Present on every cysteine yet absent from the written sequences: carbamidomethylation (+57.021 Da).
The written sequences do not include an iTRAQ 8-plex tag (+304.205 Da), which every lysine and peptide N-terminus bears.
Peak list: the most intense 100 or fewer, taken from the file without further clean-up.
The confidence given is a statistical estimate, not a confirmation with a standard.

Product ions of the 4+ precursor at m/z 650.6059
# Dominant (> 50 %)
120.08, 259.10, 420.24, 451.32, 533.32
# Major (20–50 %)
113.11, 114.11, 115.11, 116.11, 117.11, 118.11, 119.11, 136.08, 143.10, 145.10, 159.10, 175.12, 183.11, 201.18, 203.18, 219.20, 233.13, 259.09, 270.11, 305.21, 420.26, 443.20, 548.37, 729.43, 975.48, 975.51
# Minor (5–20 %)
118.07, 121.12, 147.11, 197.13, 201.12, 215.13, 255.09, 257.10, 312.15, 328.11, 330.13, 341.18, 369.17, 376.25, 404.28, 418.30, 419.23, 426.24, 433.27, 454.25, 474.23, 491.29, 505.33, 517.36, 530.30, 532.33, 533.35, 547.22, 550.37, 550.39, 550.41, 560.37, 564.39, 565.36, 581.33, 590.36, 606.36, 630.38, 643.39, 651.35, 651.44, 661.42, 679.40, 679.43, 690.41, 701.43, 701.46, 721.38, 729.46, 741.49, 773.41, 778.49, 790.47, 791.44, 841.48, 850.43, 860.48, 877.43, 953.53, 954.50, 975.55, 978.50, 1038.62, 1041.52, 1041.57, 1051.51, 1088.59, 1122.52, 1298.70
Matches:
1. DLPVMDITGSLDPYVEVK, 99%
Chemical formula: C103[13C]14H191N25[15N]2O36S
Monoisotopic mass: 2598.4076 Da
Precursor mass error: -5.0 ppm
Intensity explained: 38%
Observed mass: 2598.394 Da
Order taken from the database: V4-M5, T8-D12, P13-Y14
Fragment assignments: 533.32: b2 | 420.24: b1 | 451.32: y1 | 136.08: imm(Y) | 975.51: b6 | 116.11: tag reporter | 113.11: tag reporter | 114.11: tag reporter | 115.11: tag reporter | 118.11: tag reporter | 117.11: tag reporter | 119.11: tag reporter | 443.20: int. PVMD | 305.21: tag ion | 505.33: a2 | 661.42: y3-H2O | 778.49: y4 | 121.12: tag reporter | 550.39: y2 | 533.35: y2-NH3 | 630.38: b3 | 679.43: y3 | 1038.62: y6 | 860.48: b5 | 1088.59: b7

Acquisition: The sample under study is from Arachis hypogaea. Experimental condition: run type: fraction series; material: shell; extract: high-pH reversed-phase peptide fraction; itraq channels: mixed treatment conditions. enzyme=trypsin. These spectra were measured on TripleTOF 5600.